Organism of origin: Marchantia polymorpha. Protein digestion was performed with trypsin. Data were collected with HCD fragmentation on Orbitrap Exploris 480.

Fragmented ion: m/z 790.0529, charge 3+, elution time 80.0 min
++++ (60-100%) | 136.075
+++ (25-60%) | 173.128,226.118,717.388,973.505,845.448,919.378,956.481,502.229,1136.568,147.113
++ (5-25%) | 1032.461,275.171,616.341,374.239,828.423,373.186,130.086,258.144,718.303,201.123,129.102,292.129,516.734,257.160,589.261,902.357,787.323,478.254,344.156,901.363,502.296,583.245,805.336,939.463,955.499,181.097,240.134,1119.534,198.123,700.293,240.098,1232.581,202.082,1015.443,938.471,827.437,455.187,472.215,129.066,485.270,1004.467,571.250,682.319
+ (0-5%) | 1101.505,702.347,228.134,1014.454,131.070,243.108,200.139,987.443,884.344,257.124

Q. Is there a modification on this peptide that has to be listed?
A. None.

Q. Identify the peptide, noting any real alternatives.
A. SLPQFESESNLYQQTNQVQK
Conf.: high, 99%

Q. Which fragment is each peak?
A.
129.10 → y(1)-H2O
130.09 → y(1)-NH3
136.08 → imm(Y)
147.11 → y(1)
173.13 → a(2)
198.12 → internal-PQ-CO
200.14 → internal-NL-CO
201.12 → b(2)
202.08 → internal-SN
226.12 → internal-PQ
228.13 → internal-NL
243.11 → internal-NQ
257.12 → internal-QQ
257.16 → y(2)-H2O
258.14 → y(2)-NH3
275.17 → y(2)
292.13 → internal-YQ
344.16 → internal-QTN
373.19 → internal-PQF
374.24 → y(3)
472.22 → internal-QQTN
478.25 → y(8)-H2O 2+
485.27 → y(4)-NH3
502.23 → internal-PQFE
502.30 → y(4)
589.26 → internal-PQFES
616.34 → y(5)
702.35 → b(6)
717.39 → y(6)
718.30 → internal-PQFESE
827.44 → y(7)-H2O
828.42 → y(7)-NH3
845.45 → y(7)
955.50 → y(8)-H2O
956.48 → y(8)-NH3
973.51 → y(8)
987.44 → b(9)-H2O
1119.53 → y(9)-NH3
1136.57 → y(9)
1232.58 → b(11)